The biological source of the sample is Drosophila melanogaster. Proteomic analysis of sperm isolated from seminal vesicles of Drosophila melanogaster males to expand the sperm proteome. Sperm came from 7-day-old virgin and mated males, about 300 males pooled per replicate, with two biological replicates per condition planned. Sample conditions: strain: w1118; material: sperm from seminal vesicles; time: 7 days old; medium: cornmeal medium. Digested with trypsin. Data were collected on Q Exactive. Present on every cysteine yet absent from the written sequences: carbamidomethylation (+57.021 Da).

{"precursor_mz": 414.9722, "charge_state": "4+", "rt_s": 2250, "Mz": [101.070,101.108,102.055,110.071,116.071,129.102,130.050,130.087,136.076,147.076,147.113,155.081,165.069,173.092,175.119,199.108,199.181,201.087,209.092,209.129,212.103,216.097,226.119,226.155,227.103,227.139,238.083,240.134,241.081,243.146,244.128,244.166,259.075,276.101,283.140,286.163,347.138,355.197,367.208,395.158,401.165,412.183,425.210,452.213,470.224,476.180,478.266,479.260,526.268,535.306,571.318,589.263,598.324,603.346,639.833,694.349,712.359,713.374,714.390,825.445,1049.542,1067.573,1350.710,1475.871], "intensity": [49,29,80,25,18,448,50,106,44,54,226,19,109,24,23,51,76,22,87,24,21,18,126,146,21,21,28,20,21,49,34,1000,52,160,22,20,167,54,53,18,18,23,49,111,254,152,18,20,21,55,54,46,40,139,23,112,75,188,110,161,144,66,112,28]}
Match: M[Oxidation]QAELLNKPEKDPK
P(correct): 0.99
Theoretical neutral mass: 1655.8553 Da | Error: +2.7 ppm | Matched intensity: 55% | Cleavages seen: 7 of 13 | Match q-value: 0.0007 | Residues the ladder does not order: M1-Q2, N7-D12
Annotation: 101.070 is Q immonium, 101.108 is K immonium, 102.055 is E immonium, 129.102 is y1-H2O+, 130.087 is y1-NH3+, 147.113 is y1+, 212.103 is b2-CH4SO+, 226.155 is y2-H2O+, 227.139 is y2-NH3+, 244.166 is y2+, 259.075 is b2-NH3+, 276.101 is b2+, 283.140 is b3-CH4SO+, 347.138 is b3+, 355.197 is internal-KPE, 412.183 is b4-CH4SO+, 470.224 is internal-PEKD, 476.180 is b4+, 478.266 is y8++, 589.263 is b5+, 598.324 is y5-H2O+